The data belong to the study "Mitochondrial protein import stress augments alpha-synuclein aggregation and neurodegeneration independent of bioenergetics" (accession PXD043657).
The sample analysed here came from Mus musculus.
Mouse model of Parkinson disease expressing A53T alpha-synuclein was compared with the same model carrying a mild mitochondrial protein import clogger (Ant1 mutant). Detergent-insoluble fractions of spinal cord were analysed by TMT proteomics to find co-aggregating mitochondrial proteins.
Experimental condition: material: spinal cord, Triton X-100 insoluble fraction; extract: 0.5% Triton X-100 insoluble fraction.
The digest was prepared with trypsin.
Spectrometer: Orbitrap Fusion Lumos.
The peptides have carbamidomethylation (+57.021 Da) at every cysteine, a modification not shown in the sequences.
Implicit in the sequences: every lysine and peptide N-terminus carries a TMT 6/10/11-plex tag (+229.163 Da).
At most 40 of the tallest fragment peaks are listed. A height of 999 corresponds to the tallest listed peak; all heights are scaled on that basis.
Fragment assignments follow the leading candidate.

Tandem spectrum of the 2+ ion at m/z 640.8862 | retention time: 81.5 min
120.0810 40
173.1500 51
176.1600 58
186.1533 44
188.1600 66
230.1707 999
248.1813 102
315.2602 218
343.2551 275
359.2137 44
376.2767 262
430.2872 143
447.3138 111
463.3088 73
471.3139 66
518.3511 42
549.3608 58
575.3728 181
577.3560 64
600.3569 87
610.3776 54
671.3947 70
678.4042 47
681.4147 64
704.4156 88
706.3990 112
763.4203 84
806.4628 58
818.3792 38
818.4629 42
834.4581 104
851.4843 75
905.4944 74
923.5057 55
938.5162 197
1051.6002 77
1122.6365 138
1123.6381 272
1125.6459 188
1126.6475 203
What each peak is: 120.0810 -> Imm-F | 230.1707 -> cleaved tag | 315.2602 -> a1 | 343.2551 -> b1 | 376.2767 -> y1 | 430.2872 -> b2 | 447.3138 -> y2 | 518.3511 -> y3 | 549.3608 -> a3 | 575.3728 -> y4 | 577.3560 -> b3 | 678.4042 -> a4 | 704.4156 -> y5 | 706.3990 -> b4 | 763.4203 -> b5 | 806.4628 -> a6 | 834.4581 -> b6 | 851.4843 -> y6 | 905.4944 -> b7 | 938.5162 -> y7
Peptide: LSFEGAAK
Chance of being right: 0.99
Modified residues: only the fixed ones
Formula: C53[13C]8H99N11[15N]2O16
Monoisotopic mass: 1279.7542 Da
Mass error: +2.9 ppm
Matched intensity: 64%
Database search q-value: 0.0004
Protein match: Centromere protein V (Cenpv, Q9CXS4)
Location: 104-111
Taxon: Mus musculus